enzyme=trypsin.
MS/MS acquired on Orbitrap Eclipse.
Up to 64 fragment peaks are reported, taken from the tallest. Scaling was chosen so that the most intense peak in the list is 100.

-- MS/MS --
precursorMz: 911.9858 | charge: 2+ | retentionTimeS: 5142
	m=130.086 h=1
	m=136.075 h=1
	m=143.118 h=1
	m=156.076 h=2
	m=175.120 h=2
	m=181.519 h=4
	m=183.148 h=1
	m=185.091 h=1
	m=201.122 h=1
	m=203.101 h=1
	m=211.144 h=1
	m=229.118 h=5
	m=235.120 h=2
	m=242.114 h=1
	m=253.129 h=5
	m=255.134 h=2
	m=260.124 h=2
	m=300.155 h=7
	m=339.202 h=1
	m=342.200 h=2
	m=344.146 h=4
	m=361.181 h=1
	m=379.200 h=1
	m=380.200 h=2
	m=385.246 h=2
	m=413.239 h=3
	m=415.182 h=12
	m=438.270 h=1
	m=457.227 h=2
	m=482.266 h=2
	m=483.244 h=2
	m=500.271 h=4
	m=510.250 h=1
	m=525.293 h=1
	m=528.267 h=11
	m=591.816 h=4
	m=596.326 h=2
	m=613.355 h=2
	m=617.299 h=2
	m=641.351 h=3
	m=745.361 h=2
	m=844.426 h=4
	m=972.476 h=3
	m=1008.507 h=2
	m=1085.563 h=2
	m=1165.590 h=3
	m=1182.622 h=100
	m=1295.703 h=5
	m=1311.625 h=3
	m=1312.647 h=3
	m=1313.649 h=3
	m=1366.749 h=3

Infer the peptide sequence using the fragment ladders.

The precursor ion (m/z 911.9858, charge 2+) has a neutral mass of 1821.957 Da.

y series read C-terminus first; origin at water plus a proton (19.018):
y1 175.120: +156.102 = R
y? 361.181: +186.061 = possibly W, or A + D, or E + G
y? 617.299: +256.118 = tentatively Q + Q
y? 745.361: +128.062 = Q
y? 844.426: +99.065 = V
y? 972.476: +128.050 = Q
y? 1085.563: +113.087 = L/I
y? 1182.622: +97.059 = P
y? 1295.703: +113.081 = L/I
y? 1366.749: +71.046 = A
Interval from the last y ion to the full peptide (MH+): 456.22 = residues not identified by this step

b fragments, read from the N-terminus, starting with one proton (1.007):
b2 229.118: +228.111 = possibly D + L/I, or E + V, or M + P
b3 342.200: +113.082 = L/I
b4 457.227: +115.027 = D
b5 528.267: +71.040 = A
b6 641.351: +113.084 = L/I

From these steps alone: [gap 228.111]LDALPLQVQ[gap 256.118][gap 186.061]R. Read L as L or I.

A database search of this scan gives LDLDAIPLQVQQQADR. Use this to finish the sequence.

228.111: LD, 228.111 by calculation
256.118: QQ, 256.117 by calculation
186.061: AD, 186.064 by calculation
Calculated mass 1821.958 Da; observed 1821.957 Da.

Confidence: confident, 99%
Ions assigned: 1182.622 -> y10; 415.182 -> int. DLDA; 528.267 -> b5; 300.155 -> int. LDA; 1295.703 -> y11; 229.118 -> b2; 844.426 -> y7; 344.146 -> int. DLD; 591.816 -> y10²⁺; 500.271 -> a5; 972.476 -> y8; 1366.749 -> y12; 413.239 -> int. LDAI; 1165.590 -> y10-NH3; 641.351 -> b6; 1085.563 -> y9; 457.227 -> b4; 342.200 -> b3; 175.120 -> y1; 745.361 -> y6; 613.355 -> a6; 617.299 -> y5; 201.122 -> a2; 183.148 -> int. IP-CO; 339.202 -> int. PLQ; 361.181 -> y3; 510.250 -> b5-H2O; 438.270 -> int. PLQV; 211.144 -> int. IP